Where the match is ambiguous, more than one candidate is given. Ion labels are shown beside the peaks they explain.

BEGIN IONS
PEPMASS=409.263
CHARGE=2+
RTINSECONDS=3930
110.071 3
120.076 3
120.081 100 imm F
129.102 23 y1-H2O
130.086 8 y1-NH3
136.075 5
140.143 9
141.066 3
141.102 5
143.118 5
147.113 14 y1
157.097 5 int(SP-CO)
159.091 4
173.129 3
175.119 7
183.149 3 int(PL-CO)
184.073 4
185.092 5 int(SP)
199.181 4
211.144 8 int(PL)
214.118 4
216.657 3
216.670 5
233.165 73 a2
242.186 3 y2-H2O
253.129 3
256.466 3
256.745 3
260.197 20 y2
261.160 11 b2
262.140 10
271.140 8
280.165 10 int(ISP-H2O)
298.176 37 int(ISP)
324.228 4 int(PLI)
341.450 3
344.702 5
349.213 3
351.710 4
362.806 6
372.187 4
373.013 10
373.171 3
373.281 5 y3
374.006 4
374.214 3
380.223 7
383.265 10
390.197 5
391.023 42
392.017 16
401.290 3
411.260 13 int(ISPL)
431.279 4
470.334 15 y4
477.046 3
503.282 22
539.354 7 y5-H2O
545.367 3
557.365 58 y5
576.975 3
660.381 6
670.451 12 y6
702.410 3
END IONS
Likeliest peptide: FISPLIK - confident
Molecular formula: C41H68N8O9; Cleavages seen: 6 of 6; Organism: Phaffia rhodozyma; Neutral mass: 816.511 Da; Order not shown by the fragments: none

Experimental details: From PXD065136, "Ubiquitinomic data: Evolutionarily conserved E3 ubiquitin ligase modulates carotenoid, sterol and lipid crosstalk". The sample comes from Phaffia rhodozyma. Experimental condition: strain: CBS 6938; material: cells; time: 12 h culture; extract: K-ε-GG ubiquitin remnant peptide enrichment. Digestion of the proteins employed trypsin. Fragmentation was carried out by HCD, with Q Exactive HF-X as the instrument.